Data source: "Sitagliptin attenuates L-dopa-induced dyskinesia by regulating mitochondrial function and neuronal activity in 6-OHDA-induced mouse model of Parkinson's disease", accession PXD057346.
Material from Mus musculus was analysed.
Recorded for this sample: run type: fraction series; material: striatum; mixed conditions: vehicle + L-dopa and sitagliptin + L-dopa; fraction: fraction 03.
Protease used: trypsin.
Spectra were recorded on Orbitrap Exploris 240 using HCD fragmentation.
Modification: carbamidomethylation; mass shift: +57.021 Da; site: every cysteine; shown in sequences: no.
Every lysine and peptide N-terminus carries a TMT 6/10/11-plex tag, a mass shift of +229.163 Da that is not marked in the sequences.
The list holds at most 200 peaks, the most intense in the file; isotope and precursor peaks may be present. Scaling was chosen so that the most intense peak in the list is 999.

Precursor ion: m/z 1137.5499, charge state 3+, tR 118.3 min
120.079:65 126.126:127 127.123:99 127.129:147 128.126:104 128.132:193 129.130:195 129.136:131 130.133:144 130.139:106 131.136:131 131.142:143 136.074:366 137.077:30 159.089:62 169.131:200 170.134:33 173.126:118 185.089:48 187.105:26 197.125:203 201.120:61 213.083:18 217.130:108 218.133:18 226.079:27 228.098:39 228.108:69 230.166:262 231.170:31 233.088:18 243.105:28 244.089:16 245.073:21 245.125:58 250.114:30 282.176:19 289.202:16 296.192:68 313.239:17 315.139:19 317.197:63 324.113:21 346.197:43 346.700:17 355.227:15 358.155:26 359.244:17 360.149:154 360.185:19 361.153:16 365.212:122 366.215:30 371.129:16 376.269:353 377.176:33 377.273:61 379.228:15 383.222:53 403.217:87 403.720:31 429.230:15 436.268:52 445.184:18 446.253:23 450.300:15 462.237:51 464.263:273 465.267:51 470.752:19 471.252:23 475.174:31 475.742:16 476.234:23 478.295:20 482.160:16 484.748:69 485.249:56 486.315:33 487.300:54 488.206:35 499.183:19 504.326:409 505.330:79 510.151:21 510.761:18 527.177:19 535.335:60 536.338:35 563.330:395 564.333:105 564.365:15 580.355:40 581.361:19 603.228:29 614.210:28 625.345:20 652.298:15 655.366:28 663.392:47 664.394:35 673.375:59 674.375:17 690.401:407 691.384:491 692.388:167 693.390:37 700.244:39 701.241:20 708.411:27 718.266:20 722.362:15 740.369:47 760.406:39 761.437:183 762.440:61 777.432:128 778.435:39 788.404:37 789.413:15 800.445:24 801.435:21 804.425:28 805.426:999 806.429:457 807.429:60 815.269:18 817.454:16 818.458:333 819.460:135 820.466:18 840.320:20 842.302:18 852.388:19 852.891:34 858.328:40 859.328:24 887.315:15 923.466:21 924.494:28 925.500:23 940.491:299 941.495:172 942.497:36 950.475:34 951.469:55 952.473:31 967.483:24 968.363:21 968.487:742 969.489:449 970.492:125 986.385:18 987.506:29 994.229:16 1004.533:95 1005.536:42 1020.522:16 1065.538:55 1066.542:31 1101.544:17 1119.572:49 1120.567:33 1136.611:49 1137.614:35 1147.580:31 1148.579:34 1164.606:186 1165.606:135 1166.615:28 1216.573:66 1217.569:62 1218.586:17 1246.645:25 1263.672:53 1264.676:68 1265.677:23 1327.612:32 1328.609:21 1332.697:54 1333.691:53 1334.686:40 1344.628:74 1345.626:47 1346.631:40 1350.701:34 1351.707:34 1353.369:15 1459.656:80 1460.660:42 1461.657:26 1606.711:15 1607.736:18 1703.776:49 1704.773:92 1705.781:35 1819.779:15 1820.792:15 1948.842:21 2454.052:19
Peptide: SFVQNYPVVSIEDPFDQD[Dehydrated]DWGAWQK
Match confidence: 85%
Alternatives: SFVQNYPVVSIEDPFDQDD[Dehydrated]WGAWQK (5%)
Same sequence; the site is what is uncertain.
Precursor error: -11.2 ppm | Matched intensity: 88% | Bond coverage: 21 of 24 | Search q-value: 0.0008
Annotation, assuming the first: 120.079 (immonium F), 126.126 (reporter ion), 127.123 (reporter ion), 127.129 (reporter ion), 128.126 (reporter ion), 128.132 (reporter ion), 129.130 (reporter ion), 129.136 (reporter ion), 130.133 (reporter ion), 130.139 (reporter ion), 131.136 (reporter ion), 131.142 (reporter ion), 136.074 (immonium Y), 137.077 (immonium Y 13C), 159.089 (immonium W), 169.131 (internal-PV-CO), 170.134 (internal-PV-CO 13C), 173.126 (internal-SI-CO), 185.089 (internal-DP-CO), 187.105 (internal-VS), 197.125 (internal-PV), 201.120 (internal-SI), 213.083 (internal-DP), 217.130 (internal-PF-CO), 218.133 (internal-PF-CO 13C), 226.079 (internal-QD[Dehydrated]), 230.166 (intact tag), 231.170 (intact tag 13C), 243.105 (internal-QN), 244.089 (internal-DQ), 245.073 (internal-ED), 245.125 (internal-PF), 289.202 (a1), 296.192 (internal-PVV), 315.139 (internal-WQ), 317.197 (b1), 358.155 (internal-IED), 359.244 (y1-NH3), 360.149 (internal-DPF), 360.185 (internal-YPV), 361.153 (internal-DPF 13C), 376.269 (y1), 377.273 (y1 13C), 383.222 (internal-PVVS), 429.230 (internal-VSIE), 436.268 (a2), 445.184 (internal-SIED), 446.253 (b2-H2O), 464.263 (b2), 465.267 (b2 13C), 475.174 (internal-DPFD), 486.315 (y2-H2O), 487.300 (y2-NH3), 488.206 (internal-PFDQ), 504.326 (y2), 505.330 (y2 13C), 527.177 (internal-QD[Dehydrated]DW), 535.335 (a3), 536.338 (a3 13C), 563.330 (b3), 564.333 (b3 13C), 625.345 (internal-PVVSIE), 663.392 (a4), 664.394 (a4 13C), 673.375 (b4-H2O), 674.375 (b4-H2O 13C), 690.401 (y3), 691.384 (b4), 692.388 (b4 13C), 693.390 (b4 13C2), 700.244 (internal-PFDQD[Dehydrated]D), 701.241 (internal-PFDQD[Dehydrated]D 13C), 761.437 (y4), 762.440 (y4 13C), 777.432 (a5), 778.435 (a5 13C), 788.404 (b5-NH3), 789.413 (b5-NH3 13C), 801.435 (y5-NH3), 805.426 (b5), 806.429 (b5 13C), 807.429 (b5 13C2), 818.458 (y5), 819.460 (y5 13C), 820.466 (y5 13C2), 852.388 (y12²⁺), 852.891 (y12²⁺ 13C), 940.491 (a6), 941.495 (a6 13C), 942.497 (a6 13C2), 950.475 (b6-H2O), 951.469 (b6-NH3), 952.473 (b6-NH3 13C), 968.487 (b6), 969.489 (b6 13C), 970.492 (b6 13C2), 987.506 (y6-NH3), 1004.533 (y6), 1005.536 (y6 13C), 1065.538 (b7), 1066.542 (b7 13C), 1101.544 (y7-H2O), 1136.611 (a8), 1137.614 (a8 13C), 1147.580 (b8-NH3), 1148.579 (b8-NH3 13C), 1164.606 (b8), 1165.606 (b8 13C), 1166.615 (b8 13C2), 1216.573 (y8), 1217.569 (y8 13C), 1246.645 (b9-NH3), 1263.672 (b9), 1264.676 (b9 13C), 1265.677 (b9 13C2), 1327.612 (y9-NH3), 1328.609 (y9-NH3 13C), 1332.697 (b10-H2O), 1333.691 (b10-H2O 13C), 1334.686 (b10-H2O 13C2), 1344.628 (y9), 1345.626 (y9 13C), 1346.631 (y9 13C2), 1350.701 (b10), 1351.707 (b10 13C), 1459.656 (y10), 1460.660 (y10 13C), 1461.657 (y10 13C2), 1606.711 (y11), 1703.776 (y12), 1704.773 (y12 13C), 1705.781 (y12 13C2)